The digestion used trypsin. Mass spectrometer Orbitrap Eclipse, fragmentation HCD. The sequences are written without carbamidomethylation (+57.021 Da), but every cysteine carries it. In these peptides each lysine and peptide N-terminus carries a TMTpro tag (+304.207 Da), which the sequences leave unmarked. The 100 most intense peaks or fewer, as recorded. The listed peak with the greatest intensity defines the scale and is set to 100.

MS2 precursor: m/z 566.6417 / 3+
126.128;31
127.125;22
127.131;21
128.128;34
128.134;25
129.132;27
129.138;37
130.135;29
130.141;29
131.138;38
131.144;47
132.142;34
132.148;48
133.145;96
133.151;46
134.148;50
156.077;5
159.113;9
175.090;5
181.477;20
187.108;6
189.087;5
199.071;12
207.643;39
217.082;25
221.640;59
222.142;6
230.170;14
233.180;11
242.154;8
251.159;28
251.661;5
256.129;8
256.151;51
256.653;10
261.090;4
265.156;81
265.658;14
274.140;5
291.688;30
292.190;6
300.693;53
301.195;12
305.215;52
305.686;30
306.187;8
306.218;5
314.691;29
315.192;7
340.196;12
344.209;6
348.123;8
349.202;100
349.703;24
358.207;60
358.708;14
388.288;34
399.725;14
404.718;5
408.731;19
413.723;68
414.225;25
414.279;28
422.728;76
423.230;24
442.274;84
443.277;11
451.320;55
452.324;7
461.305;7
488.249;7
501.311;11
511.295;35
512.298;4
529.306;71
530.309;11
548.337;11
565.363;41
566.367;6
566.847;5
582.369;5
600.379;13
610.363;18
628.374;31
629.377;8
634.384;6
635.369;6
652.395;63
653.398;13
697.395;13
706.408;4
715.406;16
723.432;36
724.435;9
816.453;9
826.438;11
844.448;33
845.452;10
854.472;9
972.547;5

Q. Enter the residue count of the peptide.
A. 10 residues long.

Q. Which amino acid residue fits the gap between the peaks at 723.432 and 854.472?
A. The spacing comes out at 131.040. That corresponds to methionine (M), residue mass 131.040.

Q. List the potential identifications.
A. HSVSEMASNK
How sure: confident
Competing matches: none

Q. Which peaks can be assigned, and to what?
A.
- 451.320: y_1
- 652.395: y_3
- 723.432: y_4
- 854.472: y_5
- 442.274: b_1
- 221.640: b_1^2
- 529.306: b_2
- 265.156: b_2^2
- 628.374: b_3
- 314.691: b_3^2
- 715.406: b_4
- 358.207: b_4^2
- 844.448: b_5
- 422.728: b_5^2
- 488.249: b_6^2
- 548.337: y_2-NH3
- 634.384: y_3-H2O
- 635.369: y_3-NH3
- 706.408: y_4-NH3
- 511.295: b_2-H2O
- 256.151: b_2-H2O^2
- 610.363: b_3-H2O
- 305.686: b_3-H2O^2
- 697.395: b_4-H2O
- 349.202: b_4-H2O^2
- 826.438: b_5-H2O
- 413.723: b_5-H2O^2
- 414.279: a_1
- 501.311: a_2
- 600.379: a_3
- 816.453: a_5
- 159.113: SV-CO internal
- 187.108: SV internal
- 189.087: SE-CO internal
- 199.071: SE-H2O internal
- 217.082: SE internal
- 256.129: SVS-H2O internal
- 261.090: EM internal
- 274.140: SVS internal
- 348.123: SEM internal
- 305.215: intact tag
- 126.128: tag reporter
- 127.125: tag reporter
- 127.131: tag reporter
- 128.128: tag reporter
- 128.134: tag reporter
- 129.132: tag reporter
- 129.138: tag reporter
- 130.135: tag reporter
- 130.141: tag reporter
- 131.138: tag reporter
- 131.144: tag reporter
- 132.142: tag reporter
- 132.148: tag reporter
- 133.145: tag reporter
- 133.151: tag reporter
- 134.148: tag reporter
- 222.142: b_1^2 M+1
- 256.653: b_2-H2O^2 M+1
- 265.658: b_2^2 M+1
- 306.187: b_3-H2O^2 M+1
- 306.218: intact tag M+1
- 315.192: b_3^2 M+1
- 349.703: b_4-H2O^2 M+1
- 358.708: b_4^2 M+1
- 414.225: b_5-H2O^2 M+1
- 423.230: b_5^2 M+1
- 443.277: b_1 M+1
- 452.324: y_1 M+1
- 512.298: b_2-H2O M+1
- 530.309: b_2 M+1
- 629.377: b_3 M+1
- 653.398: y_3 M+1
- 724.435: y_4 M+1
- 845.452: b_5 M+1

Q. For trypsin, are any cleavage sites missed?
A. It has none.

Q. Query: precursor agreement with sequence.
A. The error is -1.8 ppm relative to the theoretical m/z of 566.6427.

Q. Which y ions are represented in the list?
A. y1, y3, y4 and y5.

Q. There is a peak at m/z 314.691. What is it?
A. The peak at m/z 314.691 is the ion b_3^2, which here means the first 3 residues (HSV), charge 2+.